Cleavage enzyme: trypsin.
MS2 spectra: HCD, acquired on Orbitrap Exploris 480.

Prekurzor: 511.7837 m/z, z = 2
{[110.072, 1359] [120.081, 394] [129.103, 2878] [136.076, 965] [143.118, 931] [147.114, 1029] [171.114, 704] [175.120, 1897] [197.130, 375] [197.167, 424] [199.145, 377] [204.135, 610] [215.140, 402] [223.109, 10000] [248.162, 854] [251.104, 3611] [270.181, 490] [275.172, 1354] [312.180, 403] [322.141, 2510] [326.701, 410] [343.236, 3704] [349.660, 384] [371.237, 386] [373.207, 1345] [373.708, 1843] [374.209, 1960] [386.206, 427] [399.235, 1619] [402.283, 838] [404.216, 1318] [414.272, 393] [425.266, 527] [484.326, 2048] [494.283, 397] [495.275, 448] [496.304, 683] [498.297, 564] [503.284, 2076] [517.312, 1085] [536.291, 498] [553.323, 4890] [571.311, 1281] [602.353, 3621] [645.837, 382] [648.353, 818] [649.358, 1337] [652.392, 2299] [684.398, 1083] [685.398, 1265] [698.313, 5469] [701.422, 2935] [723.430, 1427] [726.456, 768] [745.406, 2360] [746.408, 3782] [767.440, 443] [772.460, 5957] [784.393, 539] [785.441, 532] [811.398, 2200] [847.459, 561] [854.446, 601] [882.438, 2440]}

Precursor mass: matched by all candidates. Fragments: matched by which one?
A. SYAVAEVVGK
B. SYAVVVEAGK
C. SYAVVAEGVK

Option B, SYAVVVEAGK. The b and y ions that match come to 7 for A, 10 for B and 7 for C.

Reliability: secure
Explained peaks:
| m/z | ion |
|---|---|
| 129.103 | y1-H2O |
| 136.076 | imm. Y |
| 147.114 | y1 |
| 204.135 | y2 |
| 223.109 | a2 |
| 251.104 | b2 |
| 270.181 | AVV internal |
| 275.172 | y3 |
| 322.141 | b3 |
| 386.206 | y4-H2O |
| 404.216 | y4 |
| 503.284 | y5 |
| 602.353 | y6 |
| 684.398 | y7-NH3 |
| 701.422 | y7 |
| 772.460 | y8 |
Another precursor seems to contribute: KLEAELTPMDKVR, charge 3, m/z 510.62; its peaks: y1 175.120, y3 402.283, y4 517.312, b5 571.311, y5 648.353, y6 745.406, b7 785.441